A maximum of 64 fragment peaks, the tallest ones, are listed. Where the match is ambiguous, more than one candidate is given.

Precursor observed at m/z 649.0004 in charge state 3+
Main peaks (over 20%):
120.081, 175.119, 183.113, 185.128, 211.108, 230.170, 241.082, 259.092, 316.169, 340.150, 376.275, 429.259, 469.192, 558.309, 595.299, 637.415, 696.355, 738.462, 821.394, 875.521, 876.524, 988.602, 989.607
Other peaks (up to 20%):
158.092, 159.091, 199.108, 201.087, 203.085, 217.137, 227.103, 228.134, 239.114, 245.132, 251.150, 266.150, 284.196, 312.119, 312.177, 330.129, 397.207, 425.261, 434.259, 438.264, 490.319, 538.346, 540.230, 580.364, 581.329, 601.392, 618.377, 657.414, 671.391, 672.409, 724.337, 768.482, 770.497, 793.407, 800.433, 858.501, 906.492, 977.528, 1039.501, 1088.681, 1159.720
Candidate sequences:
* (tmt)-FGFDPLAFPEFSWR [0.99]
Modifications: a TMT 6/10/11-plex tag on the N-terminus; Matched intensity: 28%; Bonds covered: 10 of 13; Species: Homo sapiens; Stretches of unproven order: F1-G2, F11-W13
Peak assignments:
120.081 imm(F)
158.092 y1-NH3
159.091 imm(W)
175.119 y1
230.170 intact tag
397.207 int. DPLA
434.259 b2
581.329 b3
595.299 y4
696.355 b4
724.337 y5
793.407 b5
821.394 y6
906.492 b6
977.528 b7
1039.501 y8

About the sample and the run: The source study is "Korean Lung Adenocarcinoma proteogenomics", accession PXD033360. Origin (species): Homo sapiens. The enzyme used for digestion was trypsin. Mass spectrometer: Q Exactive. Fragmentation method: HCD.